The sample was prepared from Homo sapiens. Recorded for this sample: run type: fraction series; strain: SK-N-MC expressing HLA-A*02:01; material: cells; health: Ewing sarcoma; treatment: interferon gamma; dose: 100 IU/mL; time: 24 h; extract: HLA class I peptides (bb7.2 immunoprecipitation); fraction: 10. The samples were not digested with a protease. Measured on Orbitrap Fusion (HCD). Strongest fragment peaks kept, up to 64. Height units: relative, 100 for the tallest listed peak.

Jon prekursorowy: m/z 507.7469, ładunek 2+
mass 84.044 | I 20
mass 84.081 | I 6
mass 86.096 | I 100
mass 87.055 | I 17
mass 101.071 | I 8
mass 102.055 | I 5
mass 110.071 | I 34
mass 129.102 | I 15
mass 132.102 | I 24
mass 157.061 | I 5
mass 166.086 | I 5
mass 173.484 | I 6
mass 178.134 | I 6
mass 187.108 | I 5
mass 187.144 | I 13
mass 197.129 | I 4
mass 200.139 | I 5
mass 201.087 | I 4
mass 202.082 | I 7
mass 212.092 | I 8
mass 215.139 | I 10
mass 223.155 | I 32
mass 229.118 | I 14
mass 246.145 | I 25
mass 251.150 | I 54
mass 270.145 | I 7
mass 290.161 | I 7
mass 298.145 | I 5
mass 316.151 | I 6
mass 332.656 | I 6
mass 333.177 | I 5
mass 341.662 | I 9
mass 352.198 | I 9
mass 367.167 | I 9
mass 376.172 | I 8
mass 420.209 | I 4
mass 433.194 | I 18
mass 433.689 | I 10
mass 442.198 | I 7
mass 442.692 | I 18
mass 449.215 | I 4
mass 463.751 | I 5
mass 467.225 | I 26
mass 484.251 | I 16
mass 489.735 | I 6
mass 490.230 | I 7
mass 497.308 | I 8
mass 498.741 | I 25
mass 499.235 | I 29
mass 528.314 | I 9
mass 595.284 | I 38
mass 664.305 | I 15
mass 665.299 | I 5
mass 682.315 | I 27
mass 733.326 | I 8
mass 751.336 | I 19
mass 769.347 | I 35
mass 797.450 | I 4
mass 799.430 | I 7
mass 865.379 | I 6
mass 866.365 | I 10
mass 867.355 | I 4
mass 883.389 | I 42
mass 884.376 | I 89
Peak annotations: y1 at 132.102, y2 at 246.145, y3 at 333.177, y4 at 420.209, b2 at 251.150, b3 at 352.198, b4 at 467.225, b5 at 595.284, b5^2 at 298.145, b6 at 682.315, b6^2 at 341.662, b7 at 769.347, b8 at 883.389, b8^2 at 442.198, y2-NH3 at 229.118, y3-NH3 at 316.151, b4-H2O at 449.215, b6-H2O at 664.305, b6-H2O^2 at 332.656, b7-H2O at 751.336, b7-H2O^2 at 376.172, b8-H2O at 865.379, b8-NH3 at 866.365, b8-H2O^2 at 433.194, b8-NH3^2 at 433.689, a2 at 223.155, precursor-H2O^2 at 498.741, precursor-NH3^2 at 499.235, int(LT-CO) at 187.144, int(LT-H2O) at 197.129, int(SN) at 202.082, int(LT) at 215.139, Imm-Q-NH3 at 84.044, Imm-L/I at 86.096, Imm-N at 87.055, Imm-Q at 101.071, Imm-H at 110.071
Possible sequences:
- HLTDQSSNL [very high, 99%]
Modifications: none; Error: +1.4 ppm; Matched intensity: 72%; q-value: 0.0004; Order taken from the database: H1-L2